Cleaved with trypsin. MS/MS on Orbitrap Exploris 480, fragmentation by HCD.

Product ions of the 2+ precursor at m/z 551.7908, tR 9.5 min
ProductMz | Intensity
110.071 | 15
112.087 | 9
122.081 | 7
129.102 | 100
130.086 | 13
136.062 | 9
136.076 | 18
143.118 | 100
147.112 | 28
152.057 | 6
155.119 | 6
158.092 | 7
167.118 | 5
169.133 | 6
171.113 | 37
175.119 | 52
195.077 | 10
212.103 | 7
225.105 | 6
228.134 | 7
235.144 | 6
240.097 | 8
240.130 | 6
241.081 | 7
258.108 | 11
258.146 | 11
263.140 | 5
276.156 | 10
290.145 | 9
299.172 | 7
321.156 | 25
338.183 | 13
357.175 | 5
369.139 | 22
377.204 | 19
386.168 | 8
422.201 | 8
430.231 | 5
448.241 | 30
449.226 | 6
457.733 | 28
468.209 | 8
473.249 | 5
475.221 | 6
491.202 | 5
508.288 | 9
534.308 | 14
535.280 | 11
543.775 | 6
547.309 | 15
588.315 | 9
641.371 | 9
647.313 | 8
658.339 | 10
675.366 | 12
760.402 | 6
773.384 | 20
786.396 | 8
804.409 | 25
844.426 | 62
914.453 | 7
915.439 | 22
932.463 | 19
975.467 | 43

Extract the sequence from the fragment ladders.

A neutral mass of 1101.567 Da follows from the precursor at m/z 551.7908 with charge 2+.

y ions in order from the C-terminus, measured from water plus a proton (19.018):
y1 147.112: +128.094 = K
y2 276.156: +129.044 = E
y3 377.204: +101.048 = T
y4 448.241: +71.037 = A
y5 547.309: +99.068 = V
y6 675.366: +128.057 = Q
y7 804.409: +129.043 = E
y8 932.463: +128.054 = Q
Delta (MH+ - last y): 170.11 = a gap (could be A + V, or G + L/I, in either order)

Start at 1.007 (a proton) and follow the b series from the N-terminus:
b2 171.113: +170.106 = a gap (could be A + V, or G + L/I, in either order)
b3 299.172: +128.059 = Q

What the steps support is (170.106 Da)QEQVATEK; they leave the rest open.

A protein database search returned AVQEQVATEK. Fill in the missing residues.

- AV: calculated 170.106, observed 170.106
Peptide mass: 1101.567 Da (calculated).

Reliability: almost certain, 99%
Peak labels: a2 = 143.118, y1-H2O = 129.102, b2 = 171.113, y4 = 448.241, y1 = 147.112, y8-H2O++ = 457.733, y7 = 804.409, y8-NH3 = 915.439, y8 = 932.463, y3 = 377.204, y5 = 547.309, y1-NH3 = 130.086, y6 = 675.366, y2-H2O = 258.146, QE internal = 258.108, y2 = 276.156, y6-NH3 = 658.339, QE-H2O internal = 240.097, QEQ internal = 386.168, y7-H2O = 786.396, VQ internal = 228.134, y8-H2O = 914.453, b3 = 299.172, y4-H2O = 430.231, VQE internal = 357.175